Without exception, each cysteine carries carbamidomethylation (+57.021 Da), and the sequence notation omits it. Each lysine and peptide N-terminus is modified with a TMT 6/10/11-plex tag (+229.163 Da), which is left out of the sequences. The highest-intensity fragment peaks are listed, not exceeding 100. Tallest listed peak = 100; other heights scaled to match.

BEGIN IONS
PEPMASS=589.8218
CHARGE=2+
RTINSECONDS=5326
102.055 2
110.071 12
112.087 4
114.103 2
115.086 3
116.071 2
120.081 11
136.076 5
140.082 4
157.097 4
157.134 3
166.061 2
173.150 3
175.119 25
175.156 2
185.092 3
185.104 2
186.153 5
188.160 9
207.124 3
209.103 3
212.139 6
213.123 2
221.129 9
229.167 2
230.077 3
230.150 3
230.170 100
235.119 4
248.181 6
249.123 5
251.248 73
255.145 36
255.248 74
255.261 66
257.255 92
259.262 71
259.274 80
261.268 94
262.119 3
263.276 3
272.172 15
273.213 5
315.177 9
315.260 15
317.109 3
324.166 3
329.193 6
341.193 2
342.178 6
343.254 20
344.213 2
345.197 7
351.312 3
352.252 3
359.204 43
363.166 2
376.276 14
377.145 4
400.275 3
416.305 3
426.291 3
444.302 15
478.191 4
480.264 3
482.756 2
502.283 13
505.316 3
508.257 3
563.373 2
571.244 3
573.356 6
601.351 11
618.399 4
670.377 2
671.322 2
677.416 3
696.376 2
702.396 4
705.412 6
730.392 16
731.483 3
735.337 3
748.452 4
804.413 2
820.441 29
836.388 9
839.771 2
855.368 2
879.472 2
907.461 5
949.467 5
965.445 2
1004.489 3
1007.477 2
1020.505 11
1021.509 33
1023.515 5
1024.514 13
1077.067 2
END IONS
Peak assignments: 175.119: y1 +R, 272.172: y2 +P, 359.204: y3 +S, 735.337: y6 +FND, 836.388: y7 +T, 343.254: b1 +I, 444.302: b2 +T, 705.412: b4 +FN, 820.441: b5 +D, 255.145: y2-NH3, 341.193: y3-H2O, 342.178: y3-NH3, 571.244: y5-NH3, 426.291: b2-H2O, 573.356: b3-H2O, 315.260: a1, 416.305: a2, 563.373: a3, 677.416: a4, 317.109: int NDS, 363.166: int TFN, 377.145: int FND, 478.191: int TFND, 112.087: R-NH3 immonium, 120.081: F immonium, 230.170: tag ion
Putative IDs: {"ITFNDSPR": "firm"}
Modified residues: only the fixed ones
Molecular formula: C49[13C]4H84N13[15N]O16
Monoisotopic mass: 1177.6294 Da
Precursor mass error: -0.3 ppm
Matched intensity: 30%
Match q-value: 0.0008
Protein's organism: Mytilus galloprovincialis
Precursor neutral mass: 1177.629 Da

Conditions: Organism: Mytilus galloprovincialis. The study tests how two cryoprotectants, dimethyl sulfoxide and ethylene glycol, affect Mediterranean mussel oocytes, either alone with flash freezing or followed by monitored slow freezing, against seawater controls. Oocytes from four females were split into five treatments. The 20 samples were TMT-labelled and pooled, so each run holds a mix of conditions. Proteolytic enzyme: trypsin. Acquisition was done on LTQ Orbitrap Elite.